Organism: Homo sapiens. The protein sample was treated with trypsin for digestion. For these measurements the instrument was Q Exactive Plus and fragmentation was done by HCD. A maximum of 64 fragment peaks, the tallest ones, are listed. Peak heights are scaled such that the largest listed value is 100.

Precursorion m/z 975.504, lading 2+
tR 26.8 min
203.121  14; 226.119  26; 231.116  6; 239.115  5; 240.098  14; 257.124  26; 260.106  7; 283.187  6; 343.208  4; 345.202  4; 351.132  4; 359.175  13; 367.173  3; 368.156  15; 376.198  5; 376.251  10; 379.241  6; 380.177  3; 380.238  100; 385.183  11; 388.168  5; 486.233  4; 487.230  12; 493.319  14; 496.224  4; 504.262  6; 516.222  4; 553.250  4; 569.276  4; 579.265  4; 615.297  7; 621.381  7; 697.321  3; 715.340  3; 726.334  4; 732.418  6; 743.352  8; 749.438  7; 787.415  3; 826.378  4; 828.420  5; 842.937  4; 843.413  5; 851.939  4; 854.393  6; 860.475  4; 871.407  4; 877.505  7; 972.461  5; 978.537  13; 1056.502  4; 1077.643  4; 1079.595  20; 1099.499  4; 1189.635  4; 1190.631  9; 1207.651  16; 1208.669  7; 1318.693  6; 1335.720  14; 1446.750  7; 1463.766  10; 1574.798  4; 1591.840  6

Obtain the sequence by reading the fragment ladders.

The precursor is at m/z 975.504, its charge is 2+, and its neutral mass is 1948.993 Da.

Beginning at water plus a proton (19.018), read the y ions from the C-terminus:
y ion 283.187: +264.169 = a gap that this step does not resolve
y ion 380.238: +97.051 = P
y ion 493.319: +113.081 = L/I
y ion 621.381: +128.062 = Q
y ion 749.438: +128.057 = Q
y ion 877.505: +128.067 = Q
y ion 978.537: +101.032 = T
y ion 1079.595: +101.058 = T
y ion 1207.651: +128.056 = Q
y ion 1335.720: +128.069 = Q
y ion 1463.766: +128.046 = Q
y ion 1591.840: +128.074 = Q
Last y ion to whole peptide (MH+): 358.16 = a gap that this step does not resolve

b series read N-terminus first; origin at a proton (1.007):
b2 231.116: +230.109 = tentatively E + T, or M + V, order unknown
b3 359.175: +128.059 = Q
b4 487.230: +128.055 = Q
b5 615.297: +128.067 = Q
b6 743.352: +128.055 = Q
b7 871.407: +128.055 = Q
b8 972.461: +101.054 = T

That gives {230.109}QQQQQTTQQQLP{264.169}; these steps do not settle the rest. Mass does not tell L from I, so L stands for either.

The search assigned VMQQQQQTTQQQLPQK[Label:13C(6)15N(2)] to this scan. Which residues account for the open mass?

VM weighs 230.109, for the gap of 230.109.
QK[Label:13C(6)15N(2)] weighs 264.168, for the gap of 264.169.
The peptide's calculated mass is 1948.988 Da.

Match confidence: high
Fragment assignments: a2+ 203.12 | PQ internal 226.12 | b2+ 231.12 | QQ internal 257.12 | MQ internal 260.11 | y2+ 283.19 | b3+ 359.18 | y3+ 380.24 | QQQ internal 385.18 | MQQ internal 388.17 | QQQT internal 486.23 | b4+ 487.23 | y4+ 493.32 | MQQQ internal 516.22 | b5+ 615.30 | y5+ 621.38 | b6-NH3+ 726.33 | y6-NH3+ 732.42 | b6+ 743.35 | y6+ 749.44 | y13-H2O++ 787.42 | a7+ 843.41 | y14-NH3++ 851.94 | b7-NH3+ 854.39 | y7-NH3+ 860.48 | b7+ 871.41 | y7+ 877.51 | b8+ 972.46 | y8+ 978.54 | y9+ 1079.60 | y10-H2O+ 1189.64 | y10-NH3+ 1190.63 | y10+ 1207.65 | y11-NH3+ 1318.69 | y11+ 1335.72 | y12-NH3+ 1446.75 | y12+ 1463.77 | y13-NH3+ 1574.80 | y13+ 1591.84